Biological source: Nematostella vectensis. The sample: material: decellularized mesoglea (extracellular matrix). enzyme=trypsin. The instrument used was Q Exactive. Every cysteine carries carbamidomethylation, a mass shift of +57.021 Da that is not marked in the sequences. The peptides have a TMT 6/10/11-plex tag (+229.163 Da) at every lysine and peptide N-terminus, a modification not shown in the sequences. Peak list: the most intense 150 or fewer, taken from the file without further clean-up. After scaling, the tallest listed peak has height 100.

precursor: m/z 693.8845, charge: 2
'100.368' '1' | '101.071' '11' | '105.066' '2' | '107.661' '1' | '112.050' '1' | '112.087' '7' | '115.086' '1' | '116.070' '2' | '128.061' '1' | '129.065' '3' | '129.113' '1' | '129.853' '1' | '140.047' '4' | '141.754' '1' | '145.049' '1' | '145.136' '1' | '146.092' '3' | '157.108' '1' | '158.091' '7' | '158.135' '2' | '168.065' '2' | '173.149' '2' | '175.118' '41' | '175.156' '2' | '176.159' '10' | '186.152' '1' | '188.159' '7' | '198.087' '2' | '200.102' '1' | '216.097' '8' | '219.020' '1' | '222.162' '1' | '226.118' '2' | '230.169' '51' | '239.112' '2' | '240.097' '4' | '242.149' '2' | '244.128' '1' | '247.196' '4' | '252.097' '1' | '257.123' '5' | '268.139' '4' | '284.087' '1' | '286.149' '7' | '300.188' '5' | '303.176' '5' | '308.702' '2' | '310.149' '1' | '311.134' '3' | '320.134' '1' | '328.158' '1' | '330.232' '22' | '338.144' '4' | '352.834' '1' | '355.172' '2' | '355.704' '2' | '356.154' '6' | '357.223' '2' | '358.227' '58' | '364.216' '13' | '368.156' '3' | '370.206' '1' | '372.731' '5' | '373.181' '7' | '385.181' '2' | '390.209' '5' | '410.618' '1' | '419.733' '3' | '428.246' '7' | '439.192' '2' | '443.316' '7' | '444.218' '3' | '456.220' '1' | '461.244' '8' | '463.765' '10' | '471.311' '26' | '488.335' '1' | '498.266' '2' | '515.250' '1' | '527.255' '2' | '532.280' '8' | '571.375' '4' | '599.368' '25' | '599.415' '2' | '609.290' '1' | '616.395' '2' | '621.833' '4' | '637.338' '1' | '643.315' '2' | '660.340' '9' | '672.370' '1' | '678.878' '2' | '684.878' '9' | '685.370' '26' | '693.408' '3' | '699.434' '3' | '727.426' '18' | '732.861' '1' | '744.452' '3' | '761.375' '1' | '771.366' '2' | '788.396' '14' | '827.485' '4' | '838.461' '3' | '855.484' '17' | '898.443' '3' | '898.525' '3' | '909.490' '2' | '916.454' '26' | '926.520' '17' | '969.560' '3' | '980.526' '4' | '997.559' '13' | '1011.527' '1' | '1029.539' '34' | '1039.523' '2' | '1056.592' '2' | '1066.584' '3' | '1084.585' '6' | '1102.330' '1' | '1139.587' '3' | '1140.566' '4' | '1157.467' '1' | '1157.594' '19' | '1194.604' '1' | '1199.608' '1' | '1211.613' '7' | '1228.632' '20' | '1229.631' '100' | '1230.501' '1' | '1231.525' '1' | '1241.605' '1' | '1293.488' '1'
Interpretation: QIQQQAASQR (confidence 0.99)
Elemental formula: C54[13C]4H100N19[15N]O19 | Error: -2.4 ppm | From protein: Casein kinase II subunit beta (NEMVEDRAFT_v1g245041, A7SG27) | Residues: 198-207 | Species: Nematostella vectensis | Cleavage: one end was not made by the enzyme | Order not shown by the fragments: none
Peak identities:
imm. Q 101.071
imm. R-NH3 112.087
imm. R 129.113
y1-H2O 157.108
y1-NH3 158.091
y1 175.118
internal SQ-H2O 198.087
internal QA 200.102
internal SQ 216.097
cleaved tag 230.169
internal IQ 242.149
internal QQ 257.123
y2-NH3 286.149
y2 303.176
internal QQA 328.158
a1 330.232
b1 358.227
internal IQQ 370.206
y3-NH3 373.181
internal QQQ 385.181
y3 390.209
a2 443.316
y4-NH3 444.218
internal QQQA 456.220
y4 461.244
b2 471.311
internal IQQQ 498.266
y5-NH3 515.250
y5 532.280
a3 571.375
b3 599.368
y6-NH3 643.315
y6 660.340
precursor-H2O 2+ 684.878
precursor-NH3 2+ 685.370
a4 699.434
b4 727.426
y7-NH3 771.366
y7 788.396
a5 827.485
b5-NH3 838.461
b5 855.484
y8-H2O 898.443
a6 898.525
b6-NH3 909.490
y8 916.454
b6 926.520
a7 969.560
b7-NH3 980.526
b7 997.559
y9-H2O 1011.527
y9 1029.539
a8 1056.592
b8-H2O 1066.584
b8 1084.585